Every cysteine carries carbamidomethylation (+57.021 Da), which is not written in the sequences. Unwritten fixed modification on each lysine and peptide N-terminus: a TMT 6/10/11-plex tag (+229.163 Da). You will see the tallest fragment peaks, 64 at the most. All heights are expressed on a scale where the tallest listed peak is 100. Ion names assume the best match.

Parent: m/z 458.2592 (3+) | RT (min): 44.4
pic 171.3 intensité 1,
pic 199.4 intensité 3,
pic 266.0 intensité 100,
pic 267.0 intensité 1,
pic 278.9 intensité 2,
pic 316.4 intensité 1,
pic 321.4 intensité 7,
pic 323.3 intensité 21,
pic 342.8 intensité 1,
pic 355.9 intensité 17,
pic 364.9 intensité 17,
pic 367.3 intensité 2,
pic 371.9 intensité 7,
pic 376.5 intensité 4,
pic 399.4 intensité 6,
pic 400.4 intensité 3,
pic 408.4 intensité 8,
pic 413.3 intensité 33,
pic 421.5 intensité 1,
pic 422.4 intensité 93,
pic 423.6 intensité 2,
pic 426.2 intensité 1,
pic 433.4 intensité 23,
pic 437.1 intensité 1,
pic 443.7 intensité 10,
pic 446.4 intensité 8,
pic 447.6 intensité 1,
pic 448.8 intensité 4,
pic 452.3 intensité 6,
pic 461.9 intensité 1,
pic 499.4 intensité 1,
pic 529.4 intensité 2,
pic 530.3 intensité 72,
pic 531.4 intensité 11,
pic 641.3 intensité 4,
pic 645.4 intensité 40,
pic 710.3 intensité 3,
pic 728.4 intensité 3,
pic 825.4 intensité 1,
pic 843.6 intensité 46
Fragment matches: 376.5 [y1 +K], 433.4 [y2 +G], 728.4 [y5 +PTP], 364.9 [y5^2], 367.3 [b1 +H], 645.4 [b3 +YD], 323.3 [b3^2], 371.9 [b4^2 +P], 355.9 [y5-H2O^2], 266.0 [b2^2 or y3^2], 413.3 [b5-H2O^2 or y6-H2O^2], 422.4 [y6^2 or b5^2], 530.3 [y3 or b2], 843.6 [y6 or b5]
Best match: HYDPTPGK, probability 0.99
Chemical formula: C57[13C]8H99N13[15N]2O17
Monoisotopic mass: 1371.7552 Da
Precursor error: +0.4 ppm
Explained intensity: 84%
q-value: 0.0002
Source protein: Narbonolide/10-deoxymethynolide synthase PikA1 (PAPYR_8948, A0ABQ8U9J5)
Residues: 5248-5255
Taxon: Paratrimastix pyriformis
Observed mass: 1371.756 Da
Residues the ladder does not order: Y2-D3, T5-P6

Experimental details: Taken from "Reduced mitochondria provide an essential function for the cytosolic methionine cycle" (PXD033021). Origin (species): Paratrimastix pyriformis. Recorded for this sample: material: cells; tmt channels: differential centrifugation subcellular fractions (LOPIT). Digest: trypsin. MS instrument: Orbitrap Fusion | fragmentation: CID. Low-resolution MS/MS; allow 0.5 m/z on fragment masses.